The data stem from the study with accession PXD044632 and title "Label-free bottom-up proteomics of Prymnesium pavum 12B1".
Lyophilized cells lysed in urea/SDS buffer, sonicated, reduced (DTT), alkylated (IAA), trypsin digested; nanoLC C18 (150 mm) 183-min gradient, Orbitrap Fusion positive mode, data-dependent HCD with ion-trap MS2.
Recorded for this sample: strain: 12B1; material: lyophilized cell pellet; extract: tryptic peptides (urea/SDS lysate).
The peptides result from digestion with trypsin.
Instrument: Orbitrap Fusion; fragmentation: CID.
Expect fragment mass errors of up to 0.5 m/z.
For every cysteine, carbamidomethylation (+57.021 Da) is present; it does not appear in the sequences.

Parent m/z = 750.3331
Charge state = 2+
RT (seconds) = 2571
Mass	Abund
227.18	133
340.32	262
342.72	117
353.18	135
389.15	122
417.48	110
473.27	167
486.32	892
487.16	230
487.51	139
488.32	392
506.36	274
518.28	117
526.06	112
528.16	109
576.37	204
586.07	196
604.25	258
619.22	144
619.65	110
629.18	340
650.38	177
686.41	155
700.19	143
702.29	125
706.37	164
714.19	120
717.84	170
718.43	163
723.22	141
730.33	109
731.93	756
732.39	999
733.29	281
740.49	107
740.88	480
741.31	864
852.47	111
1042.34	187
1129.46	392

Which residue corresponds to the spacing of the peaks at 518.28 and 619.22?
The difference is 100.94, which corresponds to threonine (T), residue mass 101.05.

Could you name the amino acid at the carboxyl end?
K, that is, lysine.

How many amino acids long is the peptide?
It has 12 residues.

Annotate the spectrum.
389.15	y3
518.28	y4
619.22	y5
1042.34	y8
1129.46	y9
629.18	y10(2+)
730.33	y6-H2O
353.18	b3-H2O
741.31	parent-H2O(2+)

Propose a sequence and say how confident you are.
ELQSFM(ox)ETENQK, 99%

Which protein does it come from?
Mitochondrial import inner membrane translocase subunit (AB1Y20_009533, A0AB34K468), residues 12 to 23.

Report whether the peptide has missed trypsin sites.
No, none.